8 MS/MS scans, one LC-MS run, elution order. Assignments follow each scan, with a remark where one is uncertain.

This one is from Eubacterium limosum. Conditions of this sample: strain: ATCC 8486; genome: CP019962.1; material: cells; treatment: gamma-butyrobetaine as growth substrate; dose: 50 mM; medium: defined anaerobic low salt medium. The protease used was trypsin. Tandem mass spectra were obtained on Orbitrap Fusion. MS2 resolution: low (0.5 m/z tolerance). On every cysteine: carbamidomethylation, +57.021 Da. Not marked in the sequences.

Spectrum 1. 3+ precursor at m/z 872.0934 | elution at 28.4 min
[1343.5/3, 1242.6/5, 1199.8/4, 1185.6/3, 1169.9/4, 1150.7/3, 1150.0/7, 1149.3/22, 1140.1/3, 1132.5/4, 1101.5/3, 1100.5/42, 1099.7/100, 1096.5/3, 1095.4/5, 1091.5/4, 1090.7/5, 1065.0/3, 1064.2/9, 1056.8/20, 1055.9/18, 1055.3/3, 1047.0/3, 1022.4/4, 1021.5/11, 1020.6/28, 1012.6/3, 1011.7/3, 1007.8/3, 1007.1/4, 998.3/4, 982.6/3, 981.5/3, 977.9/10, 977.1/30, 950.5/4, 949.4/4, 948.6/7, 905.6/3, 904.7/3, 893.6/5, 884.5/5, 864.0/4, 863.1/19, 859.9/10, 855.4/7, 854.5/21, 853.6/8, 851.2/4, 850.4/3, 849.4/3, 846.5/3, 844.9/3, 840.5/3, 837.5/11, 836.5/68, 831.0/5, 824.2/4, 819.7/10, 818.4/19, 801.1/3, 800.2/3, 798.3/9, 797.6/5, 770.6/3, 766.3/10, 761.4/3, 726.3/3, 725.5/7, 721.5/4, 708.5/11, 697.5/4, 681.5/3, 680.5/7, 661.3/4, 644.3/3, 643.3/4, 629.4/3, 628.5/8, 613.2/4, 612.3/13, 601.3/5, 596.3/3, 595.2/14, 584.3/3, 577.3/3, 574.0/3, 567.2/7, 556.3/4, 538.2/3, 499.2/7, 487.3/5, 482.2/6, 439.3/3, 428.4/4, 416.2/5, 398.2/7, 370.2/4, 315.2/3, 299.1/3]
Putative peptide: SGATVSASGSTLMVHGGNN(deam)GLLNPDQK picked at isotope +1 (60%) or SGATVSASGSTLMVHGGN(deam)NGLLNPDQK picked at isotope +1 (30%)
Peak assignments (best match): 398.2 b5-H2O; 416.2 b5; 487.3 y4; 556.3 b7-H2O; 601.3 y5; 643.3 b8-H2O; 661.3 b8; 766.3 y23+++; 798.3 y15++; 854.5 y16++; 884.5 y8; 977.1 y19++; 1020.6 y20++; 1055.9 y21++; 1064.2 b23++; 1099.7 y22++; 1149.3 y23++

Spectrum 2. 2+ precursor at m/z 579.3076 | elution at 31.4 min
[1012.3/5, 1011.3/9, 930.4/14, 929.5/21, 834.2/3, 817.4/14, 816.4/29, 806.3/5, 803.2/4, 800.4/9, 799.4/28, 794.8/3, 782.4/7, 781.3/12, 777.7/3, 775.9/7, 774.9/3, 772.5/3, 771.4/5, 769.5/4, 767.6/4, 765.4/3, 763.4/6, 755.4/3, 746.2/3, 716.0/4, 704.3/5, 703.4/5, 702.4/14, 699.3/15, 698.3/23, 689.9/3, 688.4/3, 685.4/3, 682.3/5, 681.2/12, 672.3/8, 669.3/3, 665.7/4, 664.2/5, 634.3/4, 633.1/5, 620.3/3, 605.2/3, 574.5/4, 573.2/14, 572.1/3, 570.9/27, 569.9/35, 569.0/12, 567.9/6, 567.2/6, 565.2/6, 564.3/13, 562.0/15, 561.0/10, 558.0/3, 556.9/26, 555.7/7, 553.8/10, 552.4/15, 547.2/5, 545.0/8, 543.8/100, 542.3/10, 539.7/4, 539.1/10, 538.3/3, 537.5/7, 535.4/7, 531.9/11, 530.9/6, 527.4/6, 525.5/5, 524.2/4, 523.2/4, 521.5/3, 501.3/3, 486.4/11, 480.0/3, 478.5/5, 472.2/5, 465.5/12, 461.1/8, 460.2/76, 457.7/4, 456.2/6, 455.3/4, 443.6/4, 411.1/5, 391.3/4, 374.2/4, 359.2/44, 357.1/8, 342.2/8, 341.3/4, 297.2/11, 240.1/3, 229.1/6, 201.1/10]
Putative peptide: N(deam)LINEITPDK (95%) or NLIN(deam)EITPDK (5%)
The doubt is over which residue is modified.
Peak assignments (best match): 201.1 a2; 229.1 b2; 342.2 b3; 359.2 y3; 456.2 b4; 460.2 y4; 461.1 y4 isotope; 465.5 y8++; 567.2 b5-H2O; 569.9 prec-H2O++; 573.2 y5; 685.4 y6-NH3; 698.3 b6; 702.4 y6; 703.4 y6 isotope; 781.3 b7-H2O; 799.4 b7; 800.4 b7 isotope; 816.4 y7; 817.4 y7 isotope; 929.5 y8; 930.4 y8 isotope; 1011.3 b9; 1012.3 b9 isotope

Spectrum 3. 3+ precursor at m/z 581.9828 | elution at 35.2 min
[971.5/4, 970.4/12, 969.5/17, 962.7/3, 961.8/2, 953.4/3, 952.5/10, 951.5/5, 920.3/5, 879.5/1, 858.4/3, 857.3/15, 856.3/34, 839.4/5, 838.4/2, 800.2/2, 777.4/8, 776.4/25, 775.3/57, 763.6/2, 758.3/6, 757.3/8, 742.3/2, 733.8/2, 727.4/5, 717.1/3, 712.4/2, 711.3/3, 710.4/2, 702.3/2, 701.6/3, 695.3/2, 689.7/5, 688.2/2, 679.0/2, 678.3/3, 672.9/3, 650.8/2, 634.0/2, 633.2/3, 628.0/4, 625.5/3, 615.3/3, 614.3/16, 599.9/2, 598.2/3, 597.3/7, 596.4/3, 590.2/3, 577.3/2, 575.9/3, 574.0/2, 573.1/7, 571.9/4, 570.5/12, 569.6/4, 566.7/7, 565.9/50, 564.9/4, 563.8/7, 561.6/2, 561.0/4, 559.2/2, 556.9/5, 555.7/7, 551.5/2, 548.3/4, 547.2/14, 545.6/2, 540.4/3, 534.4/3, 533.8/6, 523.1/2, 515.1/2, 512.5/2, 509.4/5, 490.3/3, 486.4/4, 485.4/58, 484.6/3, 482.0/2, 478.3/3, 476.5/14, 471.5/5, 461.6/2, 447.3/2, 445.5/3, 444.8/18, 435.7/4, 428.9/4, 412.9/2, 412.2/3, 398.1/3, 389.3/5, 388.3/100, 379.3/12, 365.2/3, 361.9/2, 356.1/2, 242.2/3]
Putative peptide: IN(deam)NTGLLEIPMGTTLR (50%) or INN(deam)TGLLEIPMGTTLR (45%)
The doubt is over which residue is modified.
Peak assignments (best match): 388.3 y7++; 444.8 y8++; 485.4 b9++; 490.3 y4; 547.2 y5; 548.3 y5 isotope; 565.9 y10++; 614.3 b6; 615.3 b6 isotope; 727.4 b7; 757.3 y7-H2O; 775.3 y7; 776.4 y7 isotope; 856.3 b8; 857.3 b8 isotope; 952.5 b9-NH3; 953.4 b9-NH3 isotope; 969.5 b9; 970.4 b9 isotope

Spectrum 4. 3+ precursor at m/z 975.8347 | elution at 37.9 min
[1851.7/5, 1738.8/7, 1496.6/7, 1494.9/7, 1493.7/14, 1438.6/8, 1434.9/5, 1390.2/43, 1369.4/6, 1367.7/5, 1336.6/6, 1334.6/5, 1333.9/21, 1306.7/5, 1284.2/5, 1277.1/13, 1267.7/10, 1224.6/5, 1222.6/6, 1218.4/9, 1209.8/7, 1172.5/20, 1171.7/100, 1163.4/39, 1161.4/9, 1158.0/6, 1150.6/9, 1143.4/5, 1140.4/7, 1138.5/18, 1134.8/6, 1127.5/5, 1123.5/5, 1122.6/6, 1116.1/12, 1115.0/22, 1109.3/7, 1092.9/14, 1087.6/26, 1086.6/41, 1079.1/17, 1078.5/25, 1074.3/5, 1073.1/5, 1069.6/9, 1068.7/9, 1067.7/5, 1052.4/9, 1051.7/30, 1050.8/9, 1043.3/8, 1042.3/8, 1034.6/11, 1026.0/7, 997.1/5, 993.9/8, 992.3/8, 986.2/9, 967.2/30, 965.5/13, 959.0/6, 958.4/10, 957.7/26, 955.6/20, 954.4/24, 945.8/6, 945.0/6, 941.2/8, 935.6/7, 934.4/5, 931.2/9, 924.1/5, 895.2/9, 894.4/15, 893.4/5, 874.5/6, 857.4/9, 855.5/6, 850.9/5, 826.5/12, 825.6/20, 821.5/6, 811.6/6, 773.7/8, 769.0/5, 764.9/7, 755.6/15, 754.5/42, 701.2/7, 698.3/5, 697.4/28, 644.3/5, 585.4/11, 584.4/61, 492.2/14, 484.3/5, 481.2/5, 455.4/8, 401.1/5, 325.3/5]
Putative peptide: YN(deam)GGVPKDELNNENLEALEAGLPNLLK (85%)
Peak assignments: 481.2 b9++; 492.2 b5; 584.4 y5; 585.4 y5 isotope; 697.4 y6; 698.3 y6 isotope; 754.5 y7; 755.6 y7 isotope; 773.7 b14++ or y21-H2O+++; 825.6 y8; 826.5 y8 isotope; 894.4 b16++; 954.4 y9; 1067.7 y10; 1086.6 b20++; 1115.0 b21++; 1138.5 y11; 1171.7 b22++; 1267.7 y12; 1277.1 b24++; 1333.9 b25++; 1390.2 b26++

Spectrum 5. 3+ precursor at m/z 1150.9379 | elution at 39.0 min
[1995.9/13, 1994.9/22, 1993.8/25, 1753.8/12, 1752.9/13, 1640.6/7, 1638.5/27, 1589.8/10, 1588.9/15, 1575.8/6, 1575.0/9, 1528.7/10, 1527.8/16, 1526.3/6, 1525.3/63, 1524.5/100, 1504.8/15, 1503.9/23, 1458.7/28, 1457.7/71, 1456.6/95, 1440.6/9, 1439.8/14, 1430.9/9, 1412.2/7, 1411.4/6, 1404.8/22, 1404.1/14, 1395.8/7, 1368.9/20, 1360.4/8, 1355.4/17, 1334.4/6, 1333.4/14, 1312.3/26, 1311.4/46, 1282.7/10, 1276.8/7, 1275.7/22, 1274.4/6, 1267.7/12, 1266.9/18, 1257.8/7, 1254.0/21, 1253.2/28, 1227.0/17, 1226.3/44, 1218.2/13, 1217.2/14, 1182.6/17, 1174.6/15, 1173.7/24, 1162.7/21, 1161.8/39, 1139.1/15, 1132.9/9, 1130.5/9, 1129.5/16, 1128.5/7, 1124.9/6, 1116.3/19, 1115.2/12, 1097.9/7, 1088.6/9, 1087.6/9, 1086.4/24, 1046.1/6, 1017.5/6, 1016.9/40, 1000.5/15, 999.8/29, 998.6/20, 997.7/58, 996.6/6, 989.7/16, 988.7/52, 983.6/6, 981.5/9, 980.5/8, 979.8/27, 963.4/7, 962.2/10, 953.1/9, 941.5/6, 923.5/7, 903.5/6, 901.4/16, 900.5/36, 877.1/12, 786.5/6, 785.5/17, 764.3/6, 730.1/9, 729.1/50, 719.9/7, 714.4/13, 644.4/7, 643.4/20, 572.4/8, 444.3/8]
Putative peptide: STLTPESLGIEPGRLEELAPWSSVDAAAQGIVR picked at isotope +1 (99%)
Peak assignments: 444.3 y4; 572.4 y5; 643.4 y6; 644.4 y6 isotope; 714.4 y7; 729.1 y14++; 764.3 y15++; 785.5 y8; 786.5 y8 isotope; 900.5 y9; 901.4 y9 isotope; 953.1 b18-H2O++; 962.2 b18++; 981.5 b10-H2O or y10-H2O; 988.7 b19-H2O++; 997.7 b19++; 999.8 y10 or b10; 1016.9 y29+++; 1046.1 b20++; 1086.4 y11; 1087.6 y11 isotope; 1128.5 b11; 1139.1 b21++; 1161.8 y22++; 1173.7 y12; 1174.6 y12 isotope; 1182.6 b22++; 1217.2 b23-H2O++ or y23-H2O++; 1226.3 y23++ or b23++; 1266.9 b24-H2O++; 1275.7 b24++; 1282.7 b13 or y24++; 1311.4 y25++; 1333.4 b25++; 1368.9 b26++; 1404.1 b27++; 1411.4 y27++; 1430.9 b28-H2O++; 1439.8 b28++ or y14-NH3; 1456.6 y14; 1457.7 y14 isotope; 1503.9 b29++; 1524.5 y29++; 1527.8 y15; 1528.7 y15 isotope; 1575.0 y30++; 1588.9 b31++; 1638.5 b32++; 1752.9 y17-NH3; 1753.8 y17-NH3 isotope; 1993.8 b19; 1994.9 b19 isotope

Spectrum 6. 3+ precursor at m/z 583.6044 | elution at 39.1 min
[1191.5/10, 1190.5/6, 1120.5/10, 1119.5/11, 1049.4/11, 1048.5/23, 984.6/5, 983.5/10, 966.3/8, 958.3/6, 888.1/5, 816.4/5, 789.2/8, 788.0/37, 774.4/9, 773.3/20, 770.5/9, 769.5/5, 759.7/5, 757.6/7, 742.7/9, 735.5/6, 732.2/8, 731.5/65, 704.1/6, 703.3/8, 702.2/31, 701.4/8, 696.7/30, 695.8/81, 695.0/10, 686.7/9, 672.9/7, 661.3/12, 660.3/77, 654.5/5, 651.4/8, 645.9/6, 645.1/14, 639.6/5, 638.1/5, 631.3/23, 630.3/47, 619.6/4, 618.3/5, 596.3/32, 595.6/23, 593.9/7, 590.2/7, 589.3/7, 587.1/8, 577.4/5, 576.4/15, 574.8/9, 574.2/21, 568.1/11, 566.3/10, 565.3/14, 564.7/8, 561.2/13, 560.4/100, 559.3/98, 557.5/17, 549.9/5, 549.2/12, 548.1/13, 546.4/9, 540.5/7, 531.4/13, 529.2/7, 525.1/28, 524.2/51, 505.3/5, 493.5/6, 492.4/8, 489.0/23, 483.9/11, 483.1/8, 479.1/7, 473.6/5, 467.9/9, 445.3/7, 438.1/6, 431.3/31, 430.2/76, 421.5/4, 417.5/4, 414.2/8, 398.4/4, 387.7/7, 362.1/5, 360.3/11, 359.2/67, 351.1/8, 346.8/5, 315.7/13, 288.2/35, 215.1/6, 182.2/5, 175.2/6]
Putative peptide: DN(deam)MVQIACDAAEAAIR (90%) or DNMVQ(deam)IACDAAEAAIR (10%)
The doubt is over which residue is modified.
Peak assignments (best match): 175.2 y1; 288.2 y2; 315.7 y6++; 359.2 y3; 360.3 y3 isotope; 362.1 b3; 430.2 y4; 431.3 y4 isotope; 489.0 y9++; 524.2 y10++; 559.3 y5; 560.4 b10++; 589.3 b5; 630.3 y6; 631.3 y6 isotope; 645.1 y12++; 651.4 b12-H2O++; 660.3 b12++; 695.8 b13++; 701.4 y7; 702.2 b6; 703.3 b6 isotope; 731.5 b14++; 773.3 b7; 774.4 b7 isotope; 788.0 b15++; 816.4 y8; 1048.5 b9; 1049.4 b9 isotope; 1119.5 b10; 1190.5 b11

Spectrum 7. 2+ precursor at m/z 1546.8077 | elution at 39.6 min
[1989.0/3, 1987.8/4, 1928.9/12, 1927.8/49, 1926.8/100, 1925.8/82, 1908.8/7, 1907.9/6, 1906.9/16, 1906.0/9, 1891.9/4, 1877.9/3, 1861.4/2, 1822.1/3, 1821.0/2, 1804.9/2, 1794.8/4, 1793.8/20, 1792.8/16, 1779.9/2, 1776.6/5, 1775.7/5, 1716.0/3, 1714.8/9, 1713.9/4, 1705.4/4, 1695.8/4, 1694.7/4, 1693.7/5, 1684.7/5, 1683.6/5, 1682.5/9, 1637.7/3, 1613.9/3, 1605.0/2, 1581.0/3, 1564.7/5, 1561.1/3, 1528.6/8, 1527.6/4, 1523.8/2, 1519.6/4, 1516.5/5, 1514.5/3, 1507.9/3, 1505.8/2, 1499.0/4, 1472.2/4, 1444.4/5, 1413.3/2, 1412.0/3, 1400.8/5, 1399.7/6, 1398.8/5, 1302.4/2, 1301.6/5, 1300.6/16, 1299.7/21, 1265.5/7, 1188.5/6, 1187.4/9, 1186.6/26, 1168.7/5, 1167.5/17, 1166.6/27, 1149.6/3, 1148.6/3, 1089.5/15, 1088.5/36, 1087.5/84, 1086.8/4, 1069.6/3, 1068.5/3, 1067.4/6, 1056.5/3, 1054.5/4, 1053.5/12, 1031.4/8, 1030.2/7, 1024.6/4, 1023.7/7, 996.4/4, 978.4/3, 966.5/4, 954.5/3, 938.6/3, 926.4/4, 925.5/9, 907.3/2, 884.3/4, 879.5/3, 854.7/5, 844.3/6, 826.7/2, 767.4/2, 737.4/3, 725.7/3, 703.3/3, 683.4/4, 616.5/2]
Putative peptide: VAVLQGDVAEALPDWEVIVGPTEAM(ox)QIPK picked at isotope +1 (90%)
Peak assignments: 683.4 b7; 703.3 y6; 954.5 a10; 1053.5 b11; 1054.5 b11 isotope; 1069.6 y10-H2O; 1087.5 y10; 1088.5 y10 isotope; 1148.6 b12-H2O; 1166.6 b12; 1167.5 b12 isotope; 1186.6 y11; 1187.4 y11 isotope; 1299.7 y12; 1300.6 y12 isotope; 1398.8 y13; 1564.7 b15; 1693.7 b16; 1694.7 b16 isotope; 1713.9 y15; 1792.8 b17; 1793.8 b17 isotope; 1906.0 b18; 1925.8 y17; 1926.8 y17 isotope

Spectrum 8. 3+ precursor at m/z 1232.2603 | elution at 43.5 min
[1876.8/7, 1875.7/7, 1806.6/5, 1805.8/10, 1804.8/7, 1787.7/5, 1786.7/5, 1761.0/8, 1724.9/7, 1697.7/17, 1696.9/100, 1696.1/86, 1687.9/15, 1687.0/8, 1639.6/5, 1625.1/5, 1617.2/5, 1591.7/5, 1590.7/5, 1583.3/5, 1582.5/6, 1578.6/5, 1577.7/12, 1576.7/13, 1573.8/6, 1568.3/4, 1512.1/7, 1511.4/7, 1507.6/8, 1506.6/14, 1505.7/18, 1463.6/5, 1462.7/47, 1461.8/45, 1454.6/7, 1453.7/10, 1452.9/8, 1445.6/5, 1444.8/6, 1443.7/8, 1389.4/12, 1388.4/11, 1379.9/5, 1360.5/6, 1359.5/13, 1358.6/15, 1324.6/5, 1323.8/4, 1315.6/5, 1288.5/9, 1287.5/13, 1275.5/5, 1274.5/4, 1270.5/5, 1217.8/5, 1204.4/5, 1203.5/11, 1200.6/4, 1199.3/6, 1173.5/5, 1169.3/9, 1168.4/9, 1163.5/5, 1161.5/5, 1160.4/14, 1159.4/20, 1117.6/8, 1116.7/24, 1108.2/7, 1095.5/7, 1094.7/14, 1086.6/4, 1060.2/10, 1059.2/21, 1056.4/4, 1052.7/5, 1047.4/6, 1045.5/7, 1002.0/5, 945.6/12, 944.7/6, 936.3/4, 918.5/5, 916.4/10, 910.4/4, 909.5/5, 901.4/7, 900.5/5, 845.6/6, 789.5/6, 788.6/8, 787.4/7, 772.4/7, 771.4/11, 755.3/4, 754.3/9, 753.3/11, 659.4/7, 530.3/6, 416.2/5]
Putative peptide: TEDVNLVFEDDAIETLAQIAFAQNEEQENIGAR picked at isotope +2 (95%)
Peak assignments: 416.2 y4; 530.3 y5; 659.4 y6; 753.3 b7-H2O or y13++; 771.4 b7; 772.4 b7 isotope; 787.4 y7; 901.4 b8-NH3; 909.5 y16++; 916.4 y8; 918.5 b8; 1045.5 y9; 1047.4 b9; 1059.2 b19++; 1094.7 b20++; 1116.7 y20++; 1159.4 y10; 1160.4 y10 isotope; 1168.4 b21++; 1203.5 b22++; 1270.5 y11-NH3; 1287.5 y11; 1288.5 y11 isotope; 1323.8 y24++; 1324.6 b24++; 1358.6 y12; 1359.5 y12 isotope; 1388.4 y25++; 1389.4 b25++; 1443.7 b13-H2O; 1453.7 b26++; 1461.8 y26++; 1505.7 y13; 1506.6 y13 isotope; 1511.4 y27++; 1576.7 y14; 1577.7 y14 isotope; 1590.7 b14; 1591.7 b14 isotope; 1696.1 b30++; 1804.8 b16; 1805.8 b16 isotope